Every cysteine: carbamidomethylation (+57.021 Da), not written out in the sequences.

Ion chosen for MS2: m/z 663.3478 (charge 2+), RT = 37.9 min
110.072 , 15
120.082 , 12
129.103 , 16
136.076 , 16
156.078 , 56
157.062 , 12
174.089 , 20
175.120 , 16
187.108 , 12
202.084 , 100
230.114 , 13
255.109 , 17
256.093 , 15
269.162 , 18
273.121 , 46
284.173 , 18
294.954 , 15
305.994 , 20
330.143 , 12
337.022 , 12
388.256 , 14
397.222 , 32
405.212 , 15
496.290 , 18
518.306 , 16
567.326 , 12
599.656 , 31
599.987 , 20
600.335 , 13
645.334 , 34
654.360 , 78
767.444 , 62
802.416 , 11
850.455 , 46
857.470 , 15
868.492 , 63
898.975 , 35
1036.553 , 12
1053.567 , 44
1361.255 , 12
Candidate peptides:
  NSAGQTLSAVQLH (99%)
Molecular formula: C55H92N18O20
Theoretical neutral mass: 1324.6735 Da
Intensity explained: 61%
Taxon: Homo sapiens
Observed mass: 1324.681 Da
Stretches of unproven order: N1-S2
Ion assignments: 110.072 imm. H | 156.078 y1 | 174.089 a2 | 202.084 b2 | 230.114 internal QT | 255.109 b3-18 | 256.093 b3-17 | 269.162 y2 | 273.121 b3 | 330.143 b4 | 397.222 y3 | 496.290 y4 | 567.326 y5 | 654.360 y6 | 767.444 y7 | 868.492 y8 | 1036.553 y10-17 | 1053.567 y10

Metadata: The sample under study is from Homo sapiens. Spectra were acquired by HCD fragmentation.